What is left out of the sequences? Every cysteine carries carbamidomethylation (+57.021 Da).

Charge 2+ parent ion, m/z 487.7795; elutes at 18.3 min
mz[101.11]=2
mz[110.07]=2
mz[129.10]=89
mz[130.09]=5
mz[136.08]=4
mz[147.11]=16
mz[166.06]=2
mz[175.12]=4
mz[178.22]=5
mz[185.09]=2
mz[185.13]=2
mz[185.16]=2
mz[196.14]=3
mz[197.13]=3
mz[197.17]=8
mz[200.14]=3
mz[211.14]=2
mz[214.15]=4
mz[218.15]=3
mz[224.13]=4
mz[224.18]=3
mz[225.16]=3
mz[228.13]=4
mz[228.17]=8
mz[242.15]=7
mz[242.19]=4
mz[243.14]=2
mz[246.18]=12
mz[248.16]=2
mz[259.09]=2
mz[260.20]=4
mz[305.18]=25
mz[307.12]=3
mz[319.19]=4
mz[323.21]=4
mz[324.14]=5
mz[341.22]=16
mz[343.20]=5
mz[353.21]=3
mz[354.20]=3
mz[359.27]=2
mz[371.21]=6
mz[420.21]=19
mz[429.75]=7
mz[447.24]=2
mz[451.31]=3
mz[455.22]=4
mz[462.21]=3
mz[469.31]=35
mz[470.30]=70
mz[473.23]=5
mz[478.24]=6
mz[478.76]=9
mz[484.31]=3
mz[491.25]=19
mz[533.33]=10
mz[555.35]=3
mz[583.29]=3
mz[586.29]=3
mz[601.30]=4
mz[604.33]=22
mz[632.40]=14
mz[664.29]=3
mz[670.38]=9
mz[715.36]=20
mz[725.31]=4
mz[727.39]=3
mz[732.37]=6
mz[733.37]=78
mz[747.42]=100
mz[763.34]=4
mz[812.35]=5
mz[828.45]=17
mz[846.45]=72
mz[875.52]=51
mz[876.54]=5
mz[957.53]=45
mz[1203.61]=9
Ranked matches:
1) KLEIAN[Deamidated]GTK	high, 99%
Formula: C42H75N11O15 | Calculated monoisotopic mass: 973.5444 Da | Error: +0.0 ppm | Intensity explained: 44% | Bonds covered: 8 of 8 | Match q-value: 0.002 | Neutral mass: 973.544 Da | Order taken from the database: none
Fragment matches: y1-H2O = 129.10, y7 = 733.37, y8 = 846.45, y3 = 305.18, y6 = 604.33, y7-H2O = 715.36, y5 = 491.25, y4 = 420.21, b8 = 828.45, y1 = 147.11, b6 = 670.38, y1-NH3 = 130.09, y5-H2O = 473.23, b2-H2O = 224.18, b7 = 727.39, b5 = 555.35, b4 = 484.31, b3-NH3 = 354.20, b3-H2O = 353.21, b2-NH3 = 225.16, y2 = 248.16, a1 = 101.11

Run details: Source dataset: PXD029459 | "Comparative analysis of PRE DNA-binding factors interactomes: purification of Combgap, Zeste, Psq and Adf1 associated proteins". Taxonomy: Drosophila melanogaster. Experimental condition: strain: S2 cells; material: nuclear extract; extract: immunoprecipitation eluate. The digesting enzyme was trypsin. Run on Orbitrap Fusion Lumos.